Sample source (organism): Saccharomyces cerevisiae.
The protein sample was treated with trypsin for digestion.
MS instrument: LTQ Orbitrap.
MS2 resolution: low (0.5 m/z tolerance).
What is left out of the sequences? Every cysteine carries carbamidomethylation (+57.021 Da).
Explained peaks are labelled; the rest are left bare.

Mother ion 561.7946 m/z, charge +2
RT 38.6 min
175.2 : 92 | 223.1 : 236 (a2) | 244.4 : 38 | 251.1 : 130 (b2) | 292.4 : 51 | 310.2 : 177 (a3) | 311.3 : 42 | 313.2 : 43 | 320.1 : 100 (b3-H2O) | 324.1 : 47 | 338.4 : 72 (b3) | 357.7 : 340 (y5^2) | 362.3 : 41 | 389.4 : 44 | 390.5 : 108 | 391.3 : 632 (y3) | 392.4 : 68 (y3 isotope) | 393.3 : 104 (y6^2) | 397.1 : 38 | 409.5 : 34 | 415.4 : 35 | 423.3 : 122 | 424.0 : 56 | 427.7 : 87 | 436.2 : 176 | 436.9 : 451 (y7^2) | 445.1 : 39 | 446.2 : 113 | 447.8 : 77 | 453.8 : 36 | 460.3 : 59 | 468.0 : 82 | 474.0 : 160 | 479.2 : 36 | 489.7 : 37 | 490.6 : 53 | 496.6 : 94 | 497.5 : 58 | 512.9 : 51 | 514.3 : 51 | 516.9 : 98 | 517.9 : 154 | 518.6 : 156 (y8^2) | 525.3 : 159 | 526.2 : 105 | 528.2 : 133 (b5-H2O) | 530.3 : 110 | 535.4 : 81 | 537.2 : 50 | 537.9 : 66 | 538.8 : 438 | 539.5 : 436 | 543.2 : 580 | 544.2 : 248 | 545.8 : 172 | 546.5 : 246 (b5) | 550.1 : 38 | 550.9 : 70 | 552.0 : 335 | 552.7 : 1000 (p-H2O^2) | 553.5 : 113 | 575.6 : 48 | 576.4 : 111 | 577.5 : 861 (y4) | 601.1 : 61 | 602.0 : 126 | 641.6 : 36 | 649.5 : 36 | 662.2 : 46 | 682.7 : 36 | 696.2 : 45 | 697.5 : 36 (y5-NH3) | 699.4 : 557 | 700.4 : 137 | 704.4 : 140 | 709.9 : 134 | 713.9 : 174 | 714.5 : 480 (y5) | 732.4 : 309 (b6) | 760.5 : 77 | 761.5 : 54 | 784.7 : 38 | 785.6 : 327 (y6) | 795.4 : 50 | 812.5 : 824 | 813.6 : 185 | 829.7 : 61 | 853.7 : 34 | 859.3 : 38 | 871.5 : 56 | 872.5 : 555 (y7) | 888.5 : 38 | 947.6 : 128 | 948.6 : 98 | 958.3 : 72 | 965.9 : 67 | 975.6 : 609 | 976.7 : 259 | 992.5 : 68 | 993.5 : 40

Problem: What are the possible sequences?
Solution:
* SYSAHWPLR(+6.02) - 0.99